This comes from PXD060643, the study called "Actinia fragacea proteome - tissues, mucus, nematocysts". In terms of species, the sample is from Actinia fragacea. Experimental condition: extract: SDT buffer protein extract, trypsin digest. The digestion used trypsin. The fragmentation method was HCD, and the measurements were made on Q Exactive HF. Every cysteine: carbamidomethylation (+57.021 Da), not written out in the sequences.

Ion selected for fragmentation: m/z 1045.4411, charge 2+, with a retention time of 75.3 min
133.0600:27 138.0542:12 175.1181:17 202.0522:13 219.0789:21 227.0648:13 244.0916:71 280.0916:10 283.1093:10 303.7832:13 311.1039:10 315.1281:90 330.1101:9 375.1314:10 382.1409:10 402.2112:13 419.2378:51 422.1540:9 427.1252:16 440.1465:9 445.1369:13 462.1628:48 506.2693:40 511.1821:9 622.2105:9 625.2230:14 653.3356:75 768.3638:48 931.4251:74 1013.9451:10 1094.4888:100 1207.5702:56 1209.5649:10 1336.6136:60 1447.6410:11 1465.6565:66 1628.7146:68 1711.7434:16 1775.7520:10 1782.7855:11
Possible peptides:
1. DQAM[Oxidation]YEELYYDFSPFR (almost certain)
Precursor error: -4.7 ppm; Explained intensity: 88%; Peptide ends: one end was not made by the enzyme; Residues the ladder does not order: D1-Q2, P14-F15
Peak identities: 1094.4888 -> y8; 315.1281 -> b3; 653.3356 -> y5; 931.4251 -> y7; 244.0916 -> b2; 1628.7146 -> y12; 1465.6565 -> y11; 1336.6136 -> y10; 1207.5702 -> y9; 419.2378 -> y3; 462.1628 -> b4; 768.3638 -> y6; 506.2693 -> y4; 219.0789 -> int AM[Oxidation]; 175.1181 -> y1; 1711.7434 -> y13-CH4SO; 625.2230 -> b5; 402.2112 -> y3-NH3; 445.1369 -> b4-NH3; 227.0648 -> b2-NH3; 1447.6410 -> y11-H2O; 1782.7855 -> y14-CH4SO; 283.1093 -> int M[Oxidation]Y-CO; 1775.7520 -> y13; 382.1409 -> int AM[Oxidation]Y; 311.1039 -> int M[Oxidation]Y; 440.1465 -> int M[Oxidation]YE; 422.1540 -> int YEE; 511.1821 -> int AM[Oxidation]YE